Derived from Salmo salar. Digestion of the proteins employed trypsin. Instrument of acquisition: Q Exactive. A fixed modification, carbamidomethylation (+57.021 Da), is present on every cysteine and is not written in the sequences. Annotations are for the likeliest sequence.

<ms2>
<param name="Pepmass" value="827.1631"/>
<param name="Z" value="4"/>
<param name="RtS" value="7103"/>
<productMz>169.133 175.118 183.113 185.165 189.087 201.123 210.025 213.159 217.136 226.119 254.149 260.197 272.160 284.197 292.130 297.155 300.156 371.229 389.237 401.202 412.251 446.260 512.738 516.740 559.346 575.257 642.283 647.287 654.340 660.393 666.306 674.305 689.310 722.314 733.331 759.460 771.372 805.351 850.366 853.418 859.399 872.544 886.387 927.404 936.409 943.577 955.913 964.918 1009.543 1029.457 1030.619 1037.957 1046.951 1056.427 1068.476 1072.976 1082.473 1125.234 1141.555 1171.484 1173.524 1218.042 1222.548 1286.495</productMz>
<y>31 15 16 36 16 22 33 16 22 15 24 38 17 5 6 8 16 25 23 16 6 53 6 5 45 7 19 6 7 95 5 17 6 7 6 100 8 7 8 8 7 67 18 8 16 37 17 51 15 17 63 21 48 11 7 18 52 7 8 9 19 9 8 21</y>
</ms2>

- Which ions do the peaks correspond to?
  260.197 (y2 +LK), 389.237 (y3 +E), 446.260 (y4 +G), 559.346 (y5 +L), 660.393 (y6 +T), 759.460 (y7 +V), 872.544 (y8 +L), 943.577 (y9 +A), 1030.619 (y10 +S), 189.087 (b2 +TS), 642.283 (b7), 1171.484 (b12), 1286.495 (b13 +D), 850.366 (b17^2), 936.409 (b19^2 +AT), 964.918 (b20^2 +G), 371.229 (y3-H2O), 927.404 (b19-H2O^2), 955.913 (b20-H2O^2), 1072.976 (b22-H2O^2), 1173.524 (b24-NH3^2), 183.113 (int LS-H2O), 185.165 (int LV-CO), 201.123 (int LS), 213.159 (int LV), 254.149 (int ALS-H2O), 272.160 (int ALS), 284.197 (int ALV), 292.130 (int GYA), 300.156 (int VEA), 401.202 (int VEAT)

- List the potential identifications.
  {"TSTGGTHWGGNDDKGVEATGYALSALVTLGELK": "99%"}

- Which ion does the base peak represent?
  m/z 759.460: y7, the last 7 residues (VTLGELK), charge 1+.

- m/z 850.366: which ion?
  Ion: b17^2. m/z: 850.366. Corresponds to the first 17 residues (TSTGGTHWGGNDDKGVE), charge 2+.

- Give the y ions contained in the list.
  y2, y3, y4, y5, y6, y7, y8, y9 and y10.

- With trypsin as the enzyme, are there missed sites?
  Cleavage did not occur after K14; the total is 1.